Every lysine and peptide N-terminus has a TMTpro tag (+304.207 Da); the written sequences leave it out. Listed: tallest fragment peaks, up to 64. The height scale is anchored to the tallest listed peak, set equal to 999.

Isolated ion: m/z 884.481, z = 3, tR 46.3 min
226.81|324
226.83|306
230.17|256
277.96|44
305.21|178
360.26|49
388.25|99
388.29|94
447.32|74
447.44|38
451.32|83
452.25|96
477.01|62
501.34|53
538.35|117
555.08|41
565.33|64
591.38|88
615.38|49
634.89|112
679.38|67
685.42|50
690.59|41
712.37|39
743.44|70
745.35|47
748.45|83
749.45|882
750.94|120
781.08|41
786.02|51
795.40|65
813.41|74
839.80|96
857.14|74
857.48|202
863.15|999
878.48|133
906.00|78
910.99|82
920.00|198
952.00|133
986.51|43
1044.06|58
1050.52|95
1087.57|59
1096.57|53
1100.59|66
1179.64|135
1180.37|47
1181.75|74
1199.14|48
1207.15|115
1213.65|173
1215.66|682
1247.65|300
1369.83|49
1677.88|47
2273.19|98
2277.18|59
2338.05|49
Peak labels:
451.32,y1
538.35,y2
749.45,y4
1181.75,y5
591.38,y5²⁺
634.89,y6²⁺
1369.83,y7
685.42,y7²⁺
750.94,y8²⁺
1044.06,y13²⁺
1100.59,y14²⁺
452.25,b1
565.33,b2
679.38,b3
1050.52,b6
952.00,b11²⁺
857.48,y10-NH3²⁺
501.34,b2-CH4SO
615.38,b3-CH4SO
743.44,b4-CH4SO
1087.57,b7-CH4SO
863.15,p-CH4SO³⁺
878.48,p-H2O³⁺
305.21,tag ion
Matches:
  M[Oxidation]INQNETMTSKPNSK (almost certain, 99%)
Mods: oxidation on M1 | Intensity explained: 48% | Source protein: Putative regulator for granula-associated protein (Bd0223, Q6MR75) | Protein positions: 1-15 | Species: Bdellovibrio bacteriovorus | Precursor neutral mass: 2650.421 Da | Residues the ladder does not order: Q4-E6, P12-N13

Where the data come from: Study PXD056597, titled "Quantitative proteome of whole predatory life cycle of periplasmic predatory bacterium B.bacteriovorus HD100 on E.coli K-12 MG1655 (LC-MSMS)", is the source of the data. The sample analysed here came from Bdellovibrio bacteriovorus HD100. Conditions of this sample: strain: HD100 and K-12 MG1655; material: cell pellet; genotype: wild type; medium: Ca/HEPES buffer. Peptides were generated by digestion with trypsin. Acquisition was done on Orbitrap Fusion Lumos.